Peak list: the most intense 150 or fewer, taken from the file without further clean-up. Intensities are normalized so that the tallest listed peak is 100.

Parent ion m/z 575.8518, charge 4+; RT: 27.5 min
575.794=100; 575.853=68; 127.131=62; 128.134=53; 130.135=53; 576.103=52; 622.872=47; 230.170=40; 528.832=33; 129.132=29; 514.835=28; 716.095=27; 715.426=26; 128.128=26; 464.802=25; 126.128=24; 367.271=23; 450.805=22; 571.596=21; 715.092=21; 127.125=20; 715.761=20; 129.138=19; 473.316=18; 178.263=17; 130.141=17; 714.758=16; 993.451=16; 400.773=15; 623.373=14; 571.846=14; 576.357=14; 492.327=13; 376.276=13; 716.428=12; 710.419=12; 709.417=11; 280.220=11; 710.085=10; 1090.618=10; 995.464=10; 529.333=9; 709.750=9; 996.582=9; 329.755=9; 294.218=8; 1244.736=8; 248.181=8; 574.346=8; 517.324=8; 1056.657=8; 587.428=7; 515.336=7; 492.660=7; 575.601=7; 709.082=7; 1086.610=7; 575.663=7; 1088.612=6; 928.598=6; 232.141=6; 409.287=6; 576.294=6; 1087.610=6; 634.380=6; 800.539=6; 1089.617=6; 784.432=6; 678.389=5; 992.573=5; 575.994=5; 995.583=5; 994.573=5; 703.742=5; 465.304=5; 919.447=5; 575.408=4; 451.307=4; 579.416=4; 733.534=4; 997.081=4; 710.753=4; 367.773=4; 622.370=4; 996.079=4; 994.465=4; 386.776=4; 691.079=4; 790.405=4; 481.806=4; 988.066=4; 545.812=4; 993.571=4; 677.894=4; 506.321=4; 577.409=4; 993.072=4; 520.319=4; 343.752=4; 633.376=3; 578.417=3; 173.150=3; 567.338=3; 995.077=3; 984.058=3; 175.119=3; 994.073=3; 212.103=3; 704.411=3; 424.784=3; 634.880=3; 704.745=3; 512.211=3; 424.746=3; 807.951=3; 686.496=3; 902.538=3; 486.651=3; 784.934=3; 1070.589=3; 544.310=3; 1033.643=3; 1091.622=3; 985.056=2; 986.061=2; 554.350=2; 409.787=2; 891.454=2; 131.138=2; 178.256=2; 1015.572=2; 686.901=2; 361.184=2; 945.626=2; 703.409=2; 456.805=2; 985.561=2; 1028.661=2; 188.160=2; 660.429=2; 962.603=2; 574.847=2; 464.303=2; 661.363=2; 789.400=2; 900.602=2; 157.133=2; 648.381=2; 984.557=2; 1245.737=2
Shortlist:
  (+229.16)-K(+229.16)VNQQPNANDK(+229.16)K(+229.16) (prob. 0.99)
Modifications: a TMT 6/10/11-plex tag on the N-terminus, a TMT 6/10/11-plex tag on K1, a TMT 6/10/11-plex tag on K11 and a TMT 6/10/11-plex tag on K12; Calculated monoisotopic mass: 2299.3784 Da; Error: -0.1 ppm; Explained intensity: 54%; Stretches of unproven order: P6-N7
Identified fragments:
376.28  y1
733.53  y2
367.27  y2++
424.78  y3++
962.60  y4
481.81  y4++
1033.64  y5
517.32  y5++
1244.74  y7
622.87  y7++
686.90  y8++
807.95  y10++
587.43  b1
294.22  b1++
686.50  b2
343.75  b2++
800.54  b3
400.77  b3++
928.60  b4
464.80  b4++
1056.66  b5
528.83  b5++
634.38  b7++
784.43  b10++
677.89  y8-H2O++
678.39  y8-NH3++
520.32  b5-NH3++
900.60  a4
1028.66  a5
571.60  p-NH3++++
575.85  p++++
212.10  internal PN
512.21  internal PNAND
230.17  whole tag
126.13  reporter ion
127.13  reporter ion
127.13  reporter ion
128.13  reporter ion
128.13  reporter ion
129.13  reporter ion
129.14  reporter ion
130.14  reporter ion
130.14  reporter ion
131.14  reporter ion
367.77  y2++ isotope
465.30  b4++ isotope
529.33  b5++ isotope
571.85  p-NH3++++ isotope
576.10  p++++ isotope
576.36  p++++ 2nd isotope
623.37  y7++ isotope
634.88  b7++ isotope
784.93  b10++ isotope
1245.74  y7 isotope

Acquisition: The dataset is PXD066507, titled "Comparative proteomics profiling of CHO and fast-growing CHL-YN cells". organism=Cricetulus griseus. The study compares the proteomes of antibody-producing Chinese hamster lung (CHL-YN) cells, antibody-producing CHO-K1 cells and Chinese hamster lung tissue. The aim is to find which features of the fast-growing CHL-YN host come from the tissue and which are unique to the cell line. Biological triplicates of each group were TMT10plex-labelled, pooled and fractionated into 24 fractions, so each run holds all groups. Sample details: tmt channels: CHO-K1-IgG cells, CHL-YN-IgG cells, lung tissue (triplicates); fraction: 12. Protein cleavage by trypsin. Peptides were fragmented with HCD and the spectra were recorded on Orbitrap Fusion Lumos.